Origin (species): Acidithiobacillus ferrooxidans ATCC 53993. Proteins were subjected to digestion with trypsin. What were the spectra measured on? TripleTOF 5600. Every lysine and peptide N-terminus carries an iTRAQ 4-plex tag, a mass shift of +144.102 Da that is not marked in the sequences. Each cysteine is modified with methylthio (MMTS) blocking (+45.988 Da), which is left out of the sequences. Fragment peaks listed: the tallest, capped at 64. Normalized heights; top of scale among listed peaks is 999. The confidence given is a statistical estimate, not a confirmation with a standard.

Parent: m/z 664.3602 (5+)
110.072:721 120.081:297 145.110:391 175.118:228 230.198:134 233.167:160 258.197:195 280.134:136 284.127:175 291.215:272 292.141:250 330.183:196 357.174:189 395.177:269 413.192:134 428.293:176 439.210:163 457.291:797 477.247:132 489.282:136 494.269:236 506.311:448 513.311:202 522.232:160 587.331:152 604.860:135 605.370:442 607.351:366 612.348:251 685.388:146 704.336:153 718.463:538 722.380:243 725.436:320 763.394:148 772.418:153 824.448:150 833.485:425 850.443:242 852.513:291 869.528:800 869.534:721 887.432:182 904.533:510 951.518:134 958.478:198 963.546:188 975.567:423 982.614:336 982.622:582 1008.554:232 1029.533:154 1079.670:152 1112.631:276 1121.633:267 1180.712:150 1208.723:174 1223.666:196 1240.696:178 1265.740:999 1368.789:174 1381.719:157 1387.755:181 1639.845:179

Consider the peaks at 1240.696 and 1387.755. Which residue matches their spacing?
With a residue mass of 147.068, phenylalanine (F) matches the gap of 147.059.

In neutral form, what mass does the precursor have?
Applying (m/z − 1.00728) × 5 yields 3316.765 Da.

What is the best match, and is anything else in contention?
IVALRGDLPEGMENPGHFQHAADLVAFIR, very strong, 99%

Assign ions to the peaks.
ion	m/z
y1	175.118
y4	506.311
y5	605.370
y6	718.463
y7	833.485
y8	904.533
y9	975.567
y10	1112.631
y11	1240.696
y12	1387.755
b1	258.197
b3	428.293
b7	869.534
b8	982.614
b9	1079.670
b10	1208.723
b10 2+	604.860
b11	1265.740
b14	1639.845
y4-NH3	489.282
y11-NH3	1223.666
b7-NH3	852.513
a1	230.198
internal PEG	284.127
internal PGH	292.141
internal HFQ	413.192
internal PGHF	439.210
imm. H	110.072
imm. F	120.081
cleaved tag	145.110
Further peaks fit a co-eluting peptide: LAQPMSDAALQDLFATR (3+, m/z 664.68): b3 457.291, b5 685.388, b6 772.418, y7 850.443, b8 958.478